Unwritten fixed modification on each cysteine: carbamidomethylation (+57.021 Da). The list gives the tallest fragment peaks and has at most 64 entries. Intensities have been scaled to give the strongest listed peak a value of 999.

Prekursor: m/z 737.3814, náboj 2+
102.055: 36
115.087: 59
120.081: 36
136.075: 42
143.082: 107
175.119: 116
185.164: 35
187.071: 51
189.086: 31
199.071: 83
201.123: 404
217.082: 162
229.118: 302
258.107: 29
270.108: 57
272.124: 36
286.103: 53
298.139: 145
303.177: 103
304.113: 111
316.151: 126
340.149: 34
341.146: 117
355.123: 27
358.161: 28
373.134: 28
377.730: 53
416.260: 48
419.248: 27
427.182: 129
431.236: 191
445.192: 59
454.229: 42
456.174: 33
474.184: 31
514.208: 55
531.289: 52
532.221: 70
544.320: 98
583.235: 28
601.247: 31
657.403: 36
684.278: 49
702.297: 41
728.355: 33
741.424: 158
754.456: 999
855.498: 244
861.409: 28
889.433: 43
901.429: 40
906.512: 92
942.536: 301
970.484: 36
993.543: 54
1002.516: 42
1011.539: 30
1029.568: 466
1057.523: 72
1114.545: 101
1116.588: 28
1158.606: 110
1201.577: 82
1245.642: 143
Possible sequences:
1. DLSESSTPLLQQR: 0.99
Modified residues: none
Elemental formula: C61H104N18O24
Precursor error: +0.8 ppm
Explained intensity: 71%
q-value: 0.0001
Neutral mass: 1472.748 Da
Order not fixed by the main ion series: D1-L2
Peak identities: 175.12: y_1 | 303.18: y_2 | 431.24: y_3 | 544.32: y_4 | 657.40: y_5 | 754.46: y_6 | 377.73: y_6 2+ | 855.50: y_7 | 942.54: y_8 | 1029.57: y_9 | 1158.61: y_10 | 1245.64: y_11 | 229.12: b_2 | 316.15: b_3 | 445.19: b_4 | 532.22: b_5 | 419.25: y_7-H2O 2+ | 298.14: b_3-H2O | 427.18: b_4-H2O | 601.25: b_6-H2O | 702.30: b_7-H2O | 201.12: a_2 | 189.09: int ST | 199.07: int SE-H2O | 217.08: int SE | 286.10: int SES-H2O | 304.11: int SES | 102.06: immonium E
Another precursor seems to contribute: AAESGSDNPLDQLR (2+, m/z 736.85): 143.08: b_2 | 272.12: b_3 | 416.26: y_3 | 531.29: y_4 | 741.42: y_6 | 1057.52: y_9 | 1114.55: y_10 | 1201.58: y_11

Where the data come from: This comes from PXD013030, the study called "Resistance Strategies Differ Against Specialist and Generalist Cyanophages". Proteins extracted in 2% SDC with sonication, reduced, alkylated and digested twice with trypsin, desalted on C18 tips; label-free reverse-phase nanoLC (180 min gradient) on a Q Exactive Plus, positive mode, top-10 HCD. The protease used was trypsin. Frag. method: HCD.